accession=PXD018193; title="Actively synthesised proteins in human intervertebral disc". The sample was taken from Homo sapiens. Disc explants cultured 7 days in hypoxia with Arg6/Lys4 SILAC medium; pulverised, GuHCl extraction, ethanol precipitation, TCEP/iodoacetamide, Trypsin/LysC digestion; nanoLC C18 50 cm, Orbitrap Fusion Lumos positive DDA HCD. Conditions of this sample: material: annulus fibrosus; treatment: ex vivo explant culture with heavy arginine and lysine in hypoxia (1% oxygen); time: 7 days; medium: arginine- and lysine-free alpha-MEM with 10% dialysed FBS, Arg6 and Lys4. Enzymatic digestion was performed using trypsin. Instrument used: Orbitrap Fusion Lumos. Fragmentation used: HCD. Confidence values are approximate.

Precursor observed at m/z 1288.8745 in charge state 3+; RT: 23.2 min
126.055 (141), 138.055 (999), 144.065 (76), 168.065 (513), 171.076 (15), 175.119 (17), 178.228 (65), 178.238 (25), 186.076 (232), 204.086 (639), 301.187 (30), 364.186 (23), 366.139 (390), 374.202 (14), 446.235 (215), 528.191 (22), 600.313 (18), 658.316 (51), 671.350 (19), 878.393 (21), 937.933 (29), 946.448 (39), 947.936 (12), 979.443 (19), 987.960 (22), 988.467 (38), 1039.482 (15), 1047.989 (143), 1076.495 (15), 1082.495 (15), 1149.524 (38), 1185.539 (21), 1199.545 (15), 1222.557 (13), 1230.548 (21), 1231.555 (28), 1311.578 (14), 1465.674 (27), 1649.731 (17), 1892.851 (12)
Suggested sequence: TVYVHANQTGYPDPSSR with an N-glycan of about 1972 Da, composition not settled, taking the precursor as the M+1 isotope peak
Confidence in the match: probable, 90%
Measured neutral mass: 3863.602 Da
Peak labels:
126.055 141 unassigned
138.055 999 ox HexNAc fragment
144.065 76 ox HexNAc fragment
168.065 513 ox HexNAc-2H2O
171.076 15 unassigned
175.119 17 y1
178.228 65 unassigned
178.238 25 unassigned
186.076 232 ox HexNAc-H2O
204.086 639 ox HexNAc
301.187 30 unassigned
364.186 23 b3
366.139 390 ox HexHexNAc
374.202 14 unassigned
446.235 215 y4
528.191 22 ox Hex2HexNAc
600.313 18 b5
658.316 51 y6
671.350 19 b6
878.393 21 y8
937.933 29 unassigned
946.448 39 Y0^2+
947.936 12 unassigned
979.443 19 y9
987.960 22 unassigned
988.467 38 unassigned
1039.482 15 unassigned
1047.989 143 Y1^2+
1076.495 15 unassigned
1082.495 15 unassigned
1149.524 38 Y2^2+
1185.539 21 unassigned
1199.545 15 unassigned
1222.557 13 Y2+Fuc^2+
1230.548 21 Y3^2+
1231.555 28 unassigned
1311.578 14 Y4^2+
1465.674 27 unassigned
1649.731 17 unassigned
1892.851 12 unassigned